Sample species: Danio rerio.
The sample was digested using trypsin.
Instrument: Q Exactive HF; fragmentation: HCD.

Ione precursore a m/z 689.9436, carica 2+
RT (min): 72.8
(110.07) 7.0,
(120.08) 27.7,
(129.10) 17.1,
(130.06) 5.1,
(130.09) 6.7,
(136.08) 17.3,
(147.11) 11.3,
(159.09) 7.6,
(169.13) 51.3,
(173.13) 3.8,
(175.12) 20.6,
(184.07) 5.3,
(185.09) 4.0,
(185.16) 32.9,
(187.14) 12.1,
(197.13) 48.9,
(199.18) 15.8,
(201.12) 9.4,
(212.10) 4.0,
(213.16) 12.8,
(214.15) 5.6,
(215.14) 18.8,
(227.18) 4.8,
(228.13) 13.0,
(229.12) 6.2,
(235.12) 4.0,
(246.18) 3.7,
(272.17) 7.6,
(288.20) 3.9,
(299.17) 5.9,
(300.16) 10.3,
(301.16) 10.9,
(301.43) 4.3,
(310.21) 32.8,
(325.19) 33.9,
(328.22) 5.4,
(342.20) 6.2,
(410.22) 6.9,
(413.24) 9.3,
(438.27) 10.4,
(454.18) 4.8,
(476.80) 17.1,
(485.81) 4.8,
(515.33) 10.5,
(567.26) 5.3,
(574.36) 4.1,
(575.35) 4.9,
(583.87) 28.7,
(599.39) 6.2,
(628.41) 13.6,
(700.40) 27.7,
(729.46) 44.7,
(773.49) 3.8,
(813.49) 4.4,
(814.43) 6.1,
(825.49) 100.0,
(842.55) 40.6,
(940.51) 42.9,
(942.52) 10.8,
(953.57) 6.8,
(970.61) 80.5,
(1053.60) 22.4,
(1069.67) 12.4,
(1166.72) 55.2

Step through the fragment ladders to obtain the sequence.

From precursor m/z 689.9436 and charge 2+, the neutral mass comes to 1377.873 Da.

y series (read from the C-terminus; start 19.018, water plus a proton):
y1 175.12: +156.10 = R
y2 288.20: +113.08 = L/I
y4 515.33: +227.13 = a gap that could be A + R, or L/I + N, or Q + V
y5 628.41: +113.08 = L/I
y6 729.46: +101.05 = T
y7 842.55: +113.09 = L/I
y8 970.61: +128.06 = Q
y9 1069.67: +99.06 = V
y10 1166.72: +97.05 = P
Step from the last y ion to MH+: 212.16 = a gap that could be L/I + V

b ions read from the N-terminal end; the starting point is a proton (1.007):
b2 213.16: +212.15 = a gap that could be L/I + V
b3 310.21: +97.05 = P

The steps fix {212.15}PVQLTL{227.13}LR, where a mass stands for residues that they leave open. Any L could be I.

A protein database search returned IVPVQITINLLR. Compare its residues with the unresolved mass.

212.15 = IV (calculated 212.152)
227.13 = NL (calculated 227.127)
The whole peptide comes to 1377.871 Da, against 1377.873 measured.

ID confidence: 99%
Assignments:
175.12 → y1
185.16 → a2
213.16 → b2
288.20 → y2
310.21 → b3
325.19 → internal-PVQ
328.22 → internal-ITI
438.27 → internal-PVQI
476.80 → y8-H2O^2
485.81 → y8^2
515.33 → y4
575.35 → y10-NH3^2
583.87 → y10^2
628.41 → y5
729.46 → y6
842.55 → y7
953.57 → y8-NH3
970.61 → y8
1069.67 → y9
1166.72 → y10